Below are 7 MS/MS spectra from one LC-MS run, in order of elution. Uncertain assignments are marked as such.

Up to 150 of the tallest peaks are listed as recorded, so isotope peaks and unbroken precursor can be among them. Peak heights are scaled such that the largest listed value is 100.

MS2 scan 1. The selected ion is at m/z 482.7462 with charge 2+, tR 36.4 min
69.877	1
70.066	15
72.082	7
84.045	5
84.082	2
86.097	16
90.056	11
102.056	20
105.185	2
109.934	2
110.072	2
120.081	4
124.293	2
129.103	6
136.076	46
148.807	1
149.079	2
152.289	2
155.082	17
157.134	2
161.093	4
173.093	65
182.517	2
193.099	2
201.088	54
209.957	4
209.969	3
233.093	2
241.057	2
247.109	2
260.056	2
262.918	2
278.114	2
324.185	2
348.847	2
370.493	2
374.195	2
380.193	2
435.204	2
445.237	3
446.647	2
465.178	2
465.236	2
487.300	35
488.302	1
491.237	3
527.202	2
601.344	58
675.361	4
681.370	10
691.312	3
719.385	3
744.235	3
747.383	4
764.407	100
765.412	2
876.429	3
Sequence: AEYNGRLAA (confident)
Labelled peaks:
* 84.045 = imm E-18
* 86.097 = imm L/I
* 90.056 = y1
* 102.056 = imm E
* 136.076 = imm Y
* 161.093 = y2
* 173.093 = a2
* 201.088 = b2
* 278.114 = internal YN
* 374.195 = y7-17^2
* 487.300 = y5
* 488.302 = y5 M+1
* 491.237 = internal YNGR
* 601.344 = y6
* 691.312 = b6
* 747.383 = y7-17
* 764.407 = y7
* 765.412 = y7 M+1
* 876.429 = y8-17

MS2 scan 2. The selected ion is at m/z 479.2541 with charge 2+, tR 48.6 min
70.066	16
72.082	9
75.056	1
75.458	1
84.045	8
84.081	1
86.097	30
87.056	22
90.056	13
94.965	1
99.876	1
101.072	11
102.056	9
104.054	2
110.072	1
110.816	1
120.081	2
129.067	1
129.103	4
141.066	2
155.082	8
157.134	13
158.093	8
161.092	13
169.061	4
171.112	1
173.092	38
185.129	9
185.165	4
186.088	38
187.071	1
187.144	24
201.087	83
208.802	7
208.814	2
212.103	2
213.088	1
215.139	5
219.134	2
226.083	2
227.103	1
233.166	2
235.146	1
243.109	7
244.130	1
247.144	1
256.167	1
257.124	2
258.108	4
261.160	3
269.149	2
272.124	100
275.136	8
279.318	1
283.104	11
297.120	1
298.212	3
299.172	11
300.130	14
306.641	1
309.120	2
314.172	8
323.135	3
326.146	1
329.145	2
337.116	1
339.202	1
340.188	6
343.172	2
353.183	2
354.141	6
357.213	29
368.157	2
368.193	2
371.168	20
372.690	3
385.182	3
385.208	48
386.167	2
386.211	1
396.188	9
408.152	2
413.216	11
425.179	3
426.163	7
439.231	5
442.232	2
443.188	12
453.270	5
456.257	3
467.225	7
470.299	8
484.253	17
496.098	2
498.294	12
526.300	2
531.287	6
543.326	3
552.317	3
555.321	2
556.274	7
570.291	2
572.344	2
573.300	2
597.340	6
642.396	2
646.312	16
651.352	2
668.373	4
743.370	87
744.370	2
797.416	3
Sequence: AEAILGQNAA (confident)
Labelled peaks:
* 84.045 = imm E-18
* 86.097 = imm L/I
* 87.056 = imm N
* 90.056 = y1
* 101.072 = imm Q
* 102.056 = imm E
* 161.092 = y2
* 173.092 = a2
* 201.087 = b2
* 244.130 = a3
* 257.124 = y3-18
* 258.108 = y3-17
* 272.124 = b3
* 275.136 = y3
* 298.212 = internal AIL
* 299.172 = internal LGQ
* 300.130 = internal GQN
* 314.172 = internal EAI
* 357.213 = a4
* 371.168 = internal GQNA
* 385.182 = y4-18
* 385.208 = b4
* 386.167 = y4-17
* 386.211 = b4 M+1
* 413.216 = internal LGQN
* 443.188 = y5-17
* 470.299 = a5
* 498.294 = b5
* 556.274 = y6-17
* 573.300 = y6
* 797.416 = b8

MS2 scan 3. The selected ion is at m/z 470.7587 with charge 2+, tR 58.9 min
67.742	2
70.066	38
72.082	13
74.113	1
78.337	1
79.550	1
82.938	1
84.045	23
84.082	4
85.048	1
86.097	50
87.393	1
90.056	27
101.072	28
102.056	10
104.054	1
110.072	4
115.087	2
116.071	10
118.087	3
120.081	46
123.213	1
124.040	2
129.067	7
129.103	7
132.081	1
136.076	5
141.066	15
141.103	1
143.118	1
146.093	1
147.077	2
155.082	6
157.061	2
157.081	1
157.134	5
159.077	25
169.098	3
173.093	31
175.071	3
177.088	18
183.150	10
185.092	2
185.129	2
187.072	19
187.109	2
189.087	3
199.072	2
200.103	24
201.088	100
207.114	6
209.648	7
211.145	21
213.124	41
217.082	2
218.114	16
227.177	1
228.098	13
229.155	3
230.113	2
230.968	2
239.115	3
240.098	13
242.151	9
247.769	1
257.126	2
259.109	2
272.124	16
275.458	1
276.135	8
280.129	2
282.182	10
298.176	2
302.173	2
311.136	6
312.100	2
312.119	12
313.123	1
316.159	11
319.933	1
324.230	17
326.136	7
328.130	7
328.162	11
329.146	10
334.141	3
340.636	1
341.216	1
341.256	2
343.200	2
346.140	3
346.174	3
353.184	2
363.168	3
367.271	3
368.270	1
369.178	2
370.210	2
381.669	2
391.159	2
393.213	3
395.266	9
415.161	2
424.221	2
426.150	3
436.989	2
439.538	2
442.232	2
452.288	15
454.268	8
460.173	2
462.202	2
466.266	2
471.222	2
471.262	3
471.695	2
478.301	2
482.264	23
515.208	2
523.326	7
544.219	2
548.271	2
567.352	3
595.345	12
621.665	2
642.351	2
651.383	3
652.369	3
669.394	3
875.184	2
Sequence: AEAPLLQQA (confident)
Labelled peaks:
* 70.066 = imm P
* 84.045 = imm E-18
* 85.048 = imm E-18 M+1
* 86.097 = imm L/I
* 90.056 = y1
* 101.072 = imm Q
* 102.056 = imm E
* 173.093 = a2
* 200.103 = y2-18
* 201.088 = b2
* 218.114 = y2
* 272.124 = b3
* 282.182 = internal APL
* 324.230 = internal PLL
* 328.162 = y3-18
* 329.146 = y3-17
* 346.174 = y3
* 369.178 = b4
* 370.210 = internal LQQ
* 395.266 = internal APLL
* 442.232 = y4-17
* 452.288 = internal PLLQ
* 454.268 = a5
* 482.264 = b5
* 567.352 = a6
* 595.345 = b6
* 652.369 = y6-17
* 669.394 = y6

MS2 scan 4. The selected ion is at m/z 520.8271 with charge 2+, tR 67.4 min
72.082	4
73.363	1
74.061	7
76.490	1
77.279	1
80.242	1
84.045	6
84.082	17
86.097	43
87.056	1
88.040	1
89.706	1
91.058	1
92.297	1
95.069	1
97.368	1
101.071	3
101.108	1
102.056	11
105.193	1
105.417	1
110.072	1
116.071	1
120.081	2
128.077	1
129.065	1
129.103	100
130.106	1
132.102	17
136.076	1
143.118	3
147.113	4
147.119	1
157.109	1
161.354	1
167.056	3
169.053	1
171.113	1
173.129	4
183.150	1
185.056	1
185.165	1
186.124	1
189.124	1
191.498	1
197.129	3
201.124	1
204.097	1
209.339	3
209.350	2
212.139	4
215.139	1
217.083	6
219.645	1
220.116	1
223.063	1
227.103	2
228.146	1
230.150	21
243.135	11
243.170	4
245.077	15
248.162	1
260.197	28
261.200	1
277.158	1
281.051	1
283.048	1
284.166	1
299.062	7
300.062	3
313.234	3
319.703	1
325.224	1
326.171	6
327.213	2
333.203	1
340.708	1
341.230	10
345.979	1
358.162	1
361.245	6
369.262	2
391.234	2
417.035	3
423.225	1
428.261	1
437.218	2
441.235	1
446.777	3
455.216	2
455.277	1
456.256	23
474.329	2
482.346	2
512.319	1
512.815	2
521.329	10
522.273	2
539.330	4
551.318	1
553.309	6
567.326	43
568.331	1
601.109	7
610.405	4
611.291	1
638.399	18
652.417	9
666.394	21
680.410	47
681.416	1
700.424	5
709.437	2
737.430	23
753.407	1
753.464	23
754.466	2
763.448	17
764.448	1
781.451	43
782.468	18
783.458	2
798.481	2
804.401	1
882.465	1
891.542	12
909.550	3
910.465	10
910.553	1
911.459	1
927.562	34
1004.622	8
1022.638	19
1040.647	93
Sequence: RALPELTKL (tentative); alternatively RAIPELTKL (tentative)
The I/L forms fit the peaks equally well.
Labelled peaks for the leading candidate:
* 74.061 = imm T
* 84.045 = imm E-18
* 84.082 = imm K-17
* 86.097 = imm L/I
* 101.108 = imm K
* 102.056 = imm E
* 132.102 = y1
* 219.645 = b4^2
* 228.146 = b2
* 243.170 = y2-17
* 260.197 = y2
* 261.200 = y2 M+1
* 284.166 = b5^2
* 313.234 = a3
* 340.708 = b6^2
* 341.230 = b3
* 361.245 = y3
* 391.234 = b7^2
* 441.235 = internal PELT
* 455.277 = b8^2
* 474.329 = y4
* 512.319 = parent-17^2
* 539.330 = a5
* 567.326 = b5
* 568.331 = b5 M+1
* 652.417 = a6
* 680.410 = b6
* 681.416 = b6 M+1
* 700.424 = y6
* 753.464 = a7
* 754.466 = a7 M+1
* 763.448 = b7-18
* 764.448 = b7-18 M+1
* 781.451 = b7
* 891.542 = b8-18
* 909.550 = b8
* 910.553 = b8 M+1
* 1040.647 = parent

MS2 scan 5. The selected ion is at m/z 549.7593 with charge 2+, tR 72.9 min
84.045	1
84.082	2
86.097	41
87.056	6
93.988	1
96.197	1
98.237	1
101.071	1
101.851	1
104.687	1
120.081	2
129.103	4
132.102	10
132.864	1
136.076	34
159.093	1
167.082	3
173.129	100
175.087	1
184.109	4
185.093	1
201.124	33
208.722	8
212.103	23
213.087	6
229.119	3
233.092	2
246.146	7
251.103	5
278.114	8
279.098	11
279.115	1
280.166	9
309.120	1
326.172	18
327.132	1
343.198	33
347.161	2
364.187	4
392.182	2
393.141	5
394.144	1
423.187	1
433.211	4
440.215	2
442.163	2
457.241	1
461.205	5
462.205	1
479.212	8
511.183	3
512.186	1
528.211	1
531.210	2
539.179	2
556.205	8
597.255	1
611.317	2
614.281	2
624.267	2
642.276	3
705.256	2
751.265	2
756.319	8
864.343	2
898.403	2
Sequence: SLYDYNPNL (confident)
Labelled peaks:
* 86.097 = imm L/I
* 87.056 = imm N
* 132.102 = y1
* 136.076 = imm Y
* 173.129 = a2
* 184.109 = internal NP-28
* 201.124 = b2
* 212.103 = internal NP
* 229.119 = y2-17
* 246.146 = y2
* 251.103 = internal YD-28
* 278.114 = internal YN
* 279.098 = internal YD
* 279.115 = internal YN M+1
* 326.172 = y3-17
* 343.198 = y3
* 364.187 = b3
* 392.182 = internal LYD
* 393.141 = internal DYN
* 394.144 = internal DYN M+1
* 440.215 = y4-17
* 442.163 = internal YDY
* 457.241 = y4
* 461.205 = b4-18
* 462.205 = b4-18 M+1
* 479.212 = b4
* 556.205 = internal YDYN
* 614.281 = a5
* 624.267 = b5-18
* 642.276 = b5
* 756.319 = b6
* 898.403 = y7

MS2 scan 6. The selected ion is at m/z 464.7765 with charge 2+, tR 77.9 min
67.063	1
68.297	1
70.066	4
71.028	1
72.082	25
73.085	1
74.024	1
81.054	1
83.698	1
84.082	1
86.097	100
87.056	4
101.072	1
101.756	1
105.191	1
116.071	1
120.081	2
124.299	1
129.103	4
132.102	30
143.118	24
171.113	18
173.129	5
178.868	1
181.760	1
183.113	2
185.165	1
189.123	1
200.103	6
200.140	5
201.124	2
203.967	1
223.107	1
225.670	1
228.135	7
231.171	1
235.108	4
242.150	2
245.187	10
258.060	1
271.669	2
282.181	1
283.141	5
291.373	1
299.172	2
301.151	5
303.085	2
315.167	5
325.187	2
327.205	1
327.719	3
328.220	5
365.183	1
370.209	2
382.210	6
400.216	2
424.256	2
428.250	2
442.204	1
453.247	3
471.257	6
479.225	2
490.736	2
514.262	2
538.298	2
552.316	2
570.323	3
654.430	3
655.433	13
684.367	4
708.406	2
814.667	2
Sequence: AVAQTVNLL (confident)
Labelled peaks:
* 72.082 = imm V
* 73.085 = imm V M+1
* 86.097 = imm L/I
* 87.056 = imm N
* 101.072 = imm Q
* 132.102 = y1
* 143.118 = a2
* 171.113 = b2
* 173.129 = internal TV-28
* 183.113 = internal TV-18
* 200.103 = internal AQ
* 200.140 = internal NL-28
* 201.124 = internal TV
* 228.135 = internal NL
* 242.150 = b3
* 245.187 = y2
* 283.141 = internal AQT-18
* 299.172 = internal VAQ
* 301.151 = internal AQT
* 315.167 = internal TVN
* 327.205 = internal VNL
* 370.209 = b4
* 400.216 = internal VAQT
* 428.250 = internal TVNL
* 453.247 = b5-18
* 471.257 = b5
* 552.316 = b6-18
* 570.323 = b6
* 684.367 = b7

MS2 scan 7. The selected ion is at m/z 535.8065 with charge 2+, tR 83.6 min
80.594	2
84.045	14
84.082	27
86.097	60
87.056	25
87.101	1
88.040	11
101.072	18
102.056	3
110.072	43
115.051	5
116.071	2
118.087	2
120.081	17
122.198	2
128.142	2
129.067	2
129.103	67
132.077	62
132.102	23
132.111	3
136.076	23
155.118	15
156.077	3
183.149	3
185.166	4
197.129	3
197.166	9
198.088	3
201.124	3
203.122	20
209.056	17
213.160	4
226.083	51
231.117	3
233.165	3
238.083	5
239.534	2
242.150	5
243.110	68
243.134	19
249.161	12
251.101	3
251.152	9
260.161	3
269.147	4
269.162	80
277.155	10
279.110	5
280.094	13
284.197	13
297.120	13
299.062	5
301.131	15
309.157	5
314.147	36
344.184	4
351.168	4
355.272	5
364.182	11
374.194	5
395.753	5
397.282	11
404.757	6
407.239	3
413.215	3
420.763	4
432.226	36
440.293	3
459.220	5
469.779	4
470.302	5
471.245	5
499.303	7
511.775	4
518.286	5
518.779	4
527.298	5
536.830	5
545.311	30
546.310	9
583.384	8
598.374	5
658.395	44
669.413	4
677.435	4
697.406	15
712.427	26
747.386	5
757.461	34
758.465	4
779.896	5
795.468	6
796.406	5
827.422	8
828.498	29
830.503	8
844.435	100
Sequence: NQAVILYHL (fairly confident)
Labelled peaks:
* 84.045 = imm Q-17
* 86.097 = imm L/I
* 87.056 = a1
* 87.101 = imm L/I M+1
* 101.072 = imm Q
* 110.072 = imm H
* 132.102 = y1
* 136.076 = imm Y
* 185.166 = internal VI-28
* 213.160 = internal VI
* 226.083 = b2-17
* 243.110 = b2
* 249.161 = internal LY-28
* 251.152 = y2-18
* 269.162 = y2
* 277.155 = internal LY
* 284.197 = internal AVI
* 297.120 = b3-17
* 301.131 = internal YH
* 314.147 = b3
* 397.282 = internal AVIL
* 413.215 = b4
* 432.226 = y3
* 527.298 = y4-18
* 545.311 = y4
* 546.310 = y4 M+1
* 658.395 = y5
* 757.461 = y6
* 758.465 = y6 M+1
* 828.498 = y7

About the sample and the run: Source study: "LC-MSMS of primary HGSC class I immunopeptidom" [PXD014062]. Material from Homo sapiens was analysed. Survey of the MHC class I immunopeptidome of primary high-grade serous ovarian cancer tumors to find tumor-specific antigens, including those from non-exonic and aberrantly expressed sequences. Each tumor was analysed separately, with some tumors injected twice; there are no treatment or control groups. Recorded for this sample: material: ovarian tumor tissue; clinical group: high-grade serous ovarian carcinoma; extract: MHC class I immunoprecipitated peptides (W6/32). Proteolytic digestion was not part of the sample preparation. Tandem mass spectra were obtained on Q Exactive HF.